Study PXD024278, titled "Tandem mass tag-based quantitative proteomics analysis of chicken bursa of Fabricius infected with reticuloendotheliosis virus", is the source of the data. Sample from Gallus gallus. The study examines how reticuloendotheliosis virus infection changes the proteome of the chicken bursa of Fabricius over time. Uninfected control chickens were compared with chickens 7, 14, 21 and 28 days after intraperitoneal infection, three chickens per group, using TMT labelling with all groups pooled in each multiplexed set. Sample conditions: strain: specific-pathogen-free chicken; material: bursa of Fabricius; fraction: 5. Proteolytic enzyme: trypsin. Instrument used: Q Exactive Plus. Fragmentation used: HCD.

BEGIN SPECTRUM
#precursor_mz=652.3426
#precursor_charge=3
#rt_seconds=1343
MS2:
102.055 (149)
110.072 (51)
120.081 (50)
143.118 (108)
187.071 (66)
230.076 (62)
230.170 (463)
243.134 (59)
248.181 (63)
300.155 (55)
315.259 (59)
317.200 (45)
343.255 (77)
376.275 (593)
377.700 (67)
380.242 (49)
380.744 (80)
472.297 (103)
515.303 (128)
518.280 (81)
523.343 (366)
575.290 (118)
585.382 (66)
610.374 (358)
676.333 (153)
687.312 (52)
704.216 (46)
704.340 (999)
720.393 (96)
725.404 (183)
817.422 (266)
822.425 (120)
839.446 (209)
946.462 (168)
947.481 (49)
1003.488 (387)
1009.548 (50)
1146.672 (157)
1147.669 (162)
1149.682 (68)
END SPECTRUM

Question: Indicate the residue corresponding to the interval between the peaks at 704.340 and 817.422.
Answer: Subtraction gives 113.082, which matches the residue mass of leucine or isoleucine (L/I) (113.084).

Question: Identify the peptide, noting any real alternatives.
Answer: (tmt)-SSNGEIEGLNDSFK(tmt)
Confidence: 99%

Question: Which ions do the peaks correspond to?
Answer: 376.28 (y1); 523.34 (y2); 610.37 (y3); 725.40 (y4); 839.45 (y5); 1009.55 (y7); 317.20 (b1); 518.28 (b3); 704.34 (b5); 817.42 (b6); 946.46 (b7); 1003.49 (b8); 822.43 (y5-NH3); 687.31 (b5-NH3); 187.07 (internal GE); 230.08 (internal ND); 243.13 (internal EI); 300.16 (internal GEI); 102.06 (imm. E); 120.08 (imm. F); 230.17 (whole tag)